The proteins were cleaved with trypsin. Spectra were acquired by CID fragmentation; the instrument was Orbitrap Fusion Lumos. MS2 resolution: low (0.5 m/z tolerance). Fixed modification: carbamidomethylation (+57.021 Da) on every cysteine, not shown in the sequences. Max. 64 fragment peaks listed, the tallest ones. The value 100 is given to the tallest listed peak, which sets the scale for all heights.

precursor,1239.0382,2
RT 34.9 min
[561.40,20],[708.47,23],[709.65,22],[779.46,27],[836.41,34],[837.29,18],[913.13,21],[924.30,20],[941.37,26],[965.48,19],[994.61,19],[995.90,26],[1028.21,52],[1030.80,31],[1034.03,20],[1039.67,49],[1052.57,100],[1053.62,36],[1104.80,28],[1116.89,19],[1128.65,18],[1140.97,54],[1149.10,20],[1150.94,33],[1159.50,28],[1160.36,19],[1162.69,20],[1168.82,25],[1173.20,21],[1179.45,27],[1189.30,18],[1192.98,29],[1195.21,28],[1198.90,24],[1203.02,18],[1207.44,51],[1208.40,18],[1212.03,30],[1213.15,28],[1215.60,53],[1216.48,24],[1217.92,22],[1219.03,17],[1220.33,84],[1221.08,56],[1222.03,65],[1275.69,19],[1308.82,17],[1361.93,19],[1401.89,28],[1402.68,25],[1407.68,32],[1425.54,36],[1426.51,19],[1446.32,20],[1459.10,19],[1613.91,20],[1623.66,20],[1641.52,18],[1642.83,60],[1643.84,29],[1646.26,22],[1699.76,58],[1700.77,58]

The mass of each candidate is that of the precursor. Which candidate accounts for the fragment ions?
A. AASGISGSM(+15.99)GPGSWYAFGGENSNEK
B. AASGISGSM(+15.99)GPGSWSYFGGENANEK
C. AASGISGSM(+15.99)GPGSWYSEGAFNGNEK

AASGISGSM(+15.99)GPGSWYSEGAFNGNEK, labeled C. Ion types: b and y; matched: 12 for A, 10 for B and 16 for C.

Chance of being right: 99%
Fragment annotation: y5 at 561.40, y6 +F at 708.47, y7 +A at 779.46, y8 +G at 836.41, y9 +E at 965.48, y10 +S at 1052.57, y11 +Y at 1215.60, y15 at 1642.83, y16 +G at 1699.76, y19^2 +GSM(+15.99) at 995.90, y20^2 +S at 1039.67, b15 at 1425.54, b15-18 at 1407.68, b17-18 at 1623.66, y8 M+1 at 837.29, y10 M+1 at 1053.62, y11 M+1 at 1216.48, b15 M+1 at 1426.51, y15 M+1 at 1643.84, y16 M+1 at 1700.77